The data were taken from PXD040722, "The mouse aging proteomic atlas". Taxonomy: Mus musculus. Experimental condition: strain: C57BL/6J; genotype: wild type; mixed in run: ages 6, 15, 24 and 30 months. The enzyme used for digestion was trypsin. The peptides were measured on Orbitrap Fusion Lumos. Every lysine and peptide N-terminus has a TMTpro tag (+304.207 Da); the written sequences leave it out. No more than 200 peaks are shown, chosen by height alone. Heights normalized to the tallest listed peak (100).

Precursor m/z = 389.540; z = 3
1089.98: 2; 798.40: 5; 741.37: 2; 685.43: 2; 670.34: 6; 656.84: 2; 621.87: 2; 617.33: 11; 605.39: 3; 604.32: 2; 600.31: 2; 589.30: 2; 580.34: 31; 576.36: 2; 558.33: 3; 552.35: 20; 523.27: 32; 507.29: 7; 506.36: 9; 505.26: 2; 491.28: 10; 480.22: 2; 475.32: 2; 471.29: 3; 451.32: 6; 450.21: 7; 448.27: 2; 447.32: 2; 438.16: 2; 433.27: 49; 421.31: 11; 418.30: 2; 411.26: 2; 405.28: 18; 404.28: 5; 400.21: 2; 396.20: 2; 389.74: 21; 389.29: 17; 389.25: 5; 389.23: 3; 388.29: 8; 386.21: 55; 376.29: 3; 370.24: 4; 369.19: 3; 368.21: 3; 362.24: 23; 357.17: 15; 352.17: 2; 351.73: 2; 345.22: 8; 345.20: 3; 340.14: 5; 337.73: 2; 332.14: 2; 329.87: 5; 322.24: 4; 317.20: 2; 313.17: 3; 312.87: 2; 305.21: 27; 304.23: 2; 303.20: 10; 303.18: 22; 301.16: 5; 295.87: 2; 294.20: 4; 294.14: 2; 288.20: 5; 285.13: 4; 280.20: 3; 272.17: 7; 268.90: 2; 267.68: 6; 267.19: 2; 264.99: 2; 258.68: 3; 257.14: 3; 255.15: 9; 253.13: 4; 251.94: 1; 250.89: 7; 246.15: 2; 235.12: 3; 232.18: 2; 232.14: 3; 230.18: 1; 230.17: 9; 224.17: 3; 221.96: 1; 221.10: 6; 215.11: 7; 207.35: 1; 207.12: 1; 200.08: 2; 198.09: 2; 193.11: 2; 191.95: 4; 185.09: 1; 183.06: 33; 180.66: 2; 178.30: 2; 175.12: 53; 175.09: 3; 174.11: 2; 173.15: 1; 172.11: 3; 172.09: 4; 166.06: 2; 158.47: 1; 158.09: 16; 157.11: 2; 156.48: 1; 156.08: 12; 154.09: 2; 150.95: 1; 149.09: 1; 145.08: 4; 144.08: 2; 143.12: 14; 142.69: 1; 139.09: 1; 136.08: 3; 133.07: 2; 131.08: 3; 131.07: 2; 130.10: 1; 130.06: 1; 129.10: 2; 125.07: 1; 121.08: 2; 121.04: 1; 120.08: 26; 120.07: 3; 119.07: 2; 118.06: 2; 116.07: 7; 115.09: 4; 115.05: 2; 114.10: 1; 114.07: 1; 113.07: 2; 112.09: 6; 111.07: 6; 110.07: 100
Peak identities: 175.12 is y1 +R, 232.14 is y2 +G, 303.18 is y3 +A, 450.21 is y4 +M(+15.99), 294.14 is y5++ +H, 362.24 is b1 +G, 433.27 is b2 +A, 580.34 is b3 +F, 157.11 is y1-H2O, 158.09 is y1-NH3, 215.11 is y2-NH3, 386.21 is y4-CH4SO, 523.27 is y5-CH4SO, 670.34 is y6-CH4SO, 405.28 is a2, 552.35 is a3, 368.21 is precursor-CH4SO+++, 257.14 is int. FH-CO, 285.13 is int. FH, 110.07 is imm. H, 112.09 is imm. R-NH3, 120.08 is imm. F, 305.21 is cleaved tag, 111.07 is imm. H iso1, 121.08 is imm. F iso1
Candidate: GAFHM(+15.99)AGR
Confidence: 0.99
Mods: oxidation on M5; Formula: C44[13C]7H80N14[15N]2O13S; Calculated monoisotopic mass: 1165.5987 Da; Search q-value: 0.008; Source protein: Laminin subunit beta-3 (Lamb3, Q61087); Residues: 823-830